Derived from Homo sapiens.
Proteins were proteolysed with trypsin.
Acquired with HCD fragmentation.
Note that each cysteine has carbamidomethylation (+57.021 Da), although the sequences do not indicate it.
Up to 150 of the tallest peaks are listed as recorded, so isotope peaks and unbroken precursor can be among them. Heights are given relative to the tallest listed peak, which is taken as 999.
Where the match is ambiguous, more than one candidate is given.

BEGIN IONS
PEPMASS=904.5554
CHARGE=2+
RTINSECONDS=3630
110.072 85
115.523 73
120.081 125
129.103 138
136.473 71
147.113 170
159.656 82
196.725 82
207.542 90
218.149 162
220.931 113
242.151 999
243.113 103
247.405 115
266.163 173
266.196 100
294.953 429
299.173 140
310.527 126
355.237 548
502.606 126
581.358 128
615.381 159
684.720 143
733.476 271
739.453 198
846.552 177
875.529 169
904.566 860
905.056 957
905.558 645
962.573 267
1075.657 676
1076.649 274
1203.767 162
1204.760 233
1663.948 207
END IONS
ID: IQLLHKLSFLVNALAK, probability 90%
Formula: C86H146N22O20 | Calculated monoisotopic mass: 1807.1084 Da | Explained intensity: 60% | Source protein: BPI fold-containing family B member 1 (BPIFB1, Q8TDL5) | Position in protein: 167-182 | Taxon: Homo sapiens | Neutral mass: 1807.096 Da | Stretches of unproven order: I1-Q2, L4-H5, F9-L10, V11-A13
Labelled peaks: b2 (242.151); prec^2 (904.566); y10 (1075.657); b3 (355.237); b6 (733.476); y9 (962.573); y11 M+1 (1204.760); b13^2 (739.453); b7 (846.552); internal HK (266.163); y1 (147.113); y8 (875.529); y11 (1203.767); y2 (218.149); y6 (615.381); internal NAL (299.173); y1-18 (129.103); Imm-F (120.081); Imm-H (110.072)